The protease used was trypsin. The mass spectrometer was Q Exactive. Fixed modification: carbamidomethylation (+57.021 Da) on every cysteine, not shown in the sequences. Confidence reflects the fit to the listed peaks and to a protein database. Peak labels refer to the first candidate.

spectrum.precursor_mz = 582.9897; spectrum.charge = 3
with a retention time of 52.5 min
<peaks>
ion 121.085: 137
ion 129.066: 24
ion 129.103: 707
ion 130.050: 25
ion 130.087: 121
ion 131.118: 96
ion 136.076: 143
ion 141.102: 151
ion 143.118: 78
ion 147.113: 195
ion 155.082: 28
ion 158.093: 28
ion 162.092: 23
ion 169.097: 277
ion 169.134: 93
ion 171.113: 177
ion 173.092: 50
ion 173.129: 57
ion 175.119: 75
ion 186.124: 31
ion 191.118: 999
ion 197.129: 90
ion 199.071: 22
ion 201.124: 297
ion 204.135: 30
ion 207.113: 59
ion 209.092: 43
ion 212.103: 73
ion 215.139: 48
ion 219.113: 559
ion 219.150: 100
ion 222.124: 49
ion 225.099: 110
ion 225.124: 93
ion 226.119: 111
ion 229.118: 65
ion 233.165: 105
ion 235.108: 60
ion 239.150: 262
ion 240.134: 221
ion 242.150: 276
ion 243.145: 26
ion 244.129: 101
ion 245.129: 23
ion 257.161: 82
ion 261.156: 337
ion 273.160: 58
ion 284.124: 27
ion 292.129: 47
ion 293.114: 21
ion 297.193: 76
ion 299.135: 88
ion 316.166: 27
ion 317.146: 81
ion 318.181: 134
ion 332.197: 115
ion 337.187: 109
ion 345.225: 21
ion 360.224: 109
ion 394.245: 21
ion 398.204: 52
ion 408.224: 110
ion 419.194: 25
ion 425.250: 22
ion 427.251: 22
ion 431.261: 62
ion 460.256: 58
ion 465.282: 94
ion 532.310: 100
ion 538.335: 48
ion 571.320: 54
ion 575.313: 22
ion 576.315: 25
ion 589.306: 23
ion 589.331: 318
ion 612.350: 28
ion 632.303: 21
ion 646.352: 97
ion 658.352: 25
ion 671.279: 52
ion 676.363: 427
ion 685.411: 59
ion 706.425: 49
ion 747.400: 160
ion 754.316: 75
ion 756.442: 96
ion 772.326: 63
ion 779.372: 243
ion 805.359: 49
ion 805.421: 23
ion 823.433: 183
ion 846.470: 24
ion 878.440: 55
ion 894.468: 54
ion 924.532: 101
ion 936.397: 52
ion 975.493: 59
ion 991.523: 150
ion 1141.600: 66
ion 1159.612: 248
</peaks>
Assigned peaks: {"129.103": "y1-H2O+", "130.087": "y1-NH3+", "141.102": "int. PA-CO", "143.118": "int. AV-CO", "147.113": "y1+", "155.082": "int. TA-H2O", "169.097": "int. PA", "171.113": "int. AV", "173.092": "int. TA", "191.118": "a2+", "207.113": "int. FS-CO", "219.113": "b2+", "235.108": "int. FS", "240.134": "int. APA", "242.150": "int. IQ", "243.145": "y2-H2O+", "244.129": "y2-NH3+", "257.161": "int. QK", "261.156": "y2+", "292.129": "int. FSG", "297.193": "int. KPA", "316.166": "int. PAF", "317.146": "int. SGTA", "332.197": "b3+", "337.187": "int. PAPA", "360.224": "y3+", "394.245": "int. KPAP", "425.250": "int. QKPA", "427.251": "b8++", "431.261": "y4+", "460.256": "b4+", "532.310": "y5+", "571.320": "b5-NH3+", "589.331": "y6+", "658.352": "y7-H2O+", "676.363": "y7+", "756.442": "b7+", "805.421": "y8-H2O+", "823.433": "y8+", "894.468": "y9+", "924.532": "b9+", "991.523": "y10+", "1141.600": "b11-NH3+", "1159.612": "y12+"}
Putative peptide: AFIQKPAPAFSGTAVNK
Confidence in the match: 99%
Runners-up: none in contention
Share of listed intensity explained: 63%
Backbone bonds with an ion: 14 of 16
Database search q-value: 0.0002
Measured neutral mass: 1745.947 Da